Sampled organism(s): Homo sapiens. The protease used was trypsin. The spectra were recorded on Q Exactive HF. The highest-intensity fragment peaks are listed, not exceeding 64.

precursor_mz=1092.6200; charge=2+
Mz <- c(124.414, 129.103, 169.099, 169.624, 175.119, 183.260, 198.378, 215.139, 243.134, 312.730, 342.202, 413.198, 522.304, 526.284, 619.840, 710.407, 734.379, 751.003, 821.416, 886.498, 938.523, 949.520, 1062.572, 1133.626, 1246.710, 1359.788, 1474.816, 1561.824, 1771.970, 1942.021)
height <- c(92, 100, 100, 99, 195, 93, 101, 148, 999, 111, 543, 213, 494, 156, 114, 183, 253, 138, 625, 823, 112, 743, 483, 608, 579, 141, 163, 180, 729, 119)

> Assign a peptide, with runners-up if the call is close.
LEVAPISDIIAIKSPDTFVR (firm)

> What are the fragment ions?
175.119 -> y1, 215.139 -> a2, 243.134 -> b2, 342.202 -> b3, 522.304 -> y4, 526.284 -> int(PISDI), 710.407 -> b7, 734.379 -> y6, 821.416 -> y7, 886.498 -> y16++, 938.523 -> b9, 949.520 -> y8, 1133.626 -> y10, 1246.710 -> y11, 1359.788 -> y12, 1474.816 -> y13, 1771.970 -> y16

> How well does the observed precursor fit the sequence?
The mass error is +2.4 ppm, as the calculated m/z is 1092.6174.

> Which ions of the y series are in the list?
y1, y4, y6, y7, y8, y10, y11, y12, y13 and y16.

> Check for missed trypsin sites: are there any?
Uncut after K13; total 1.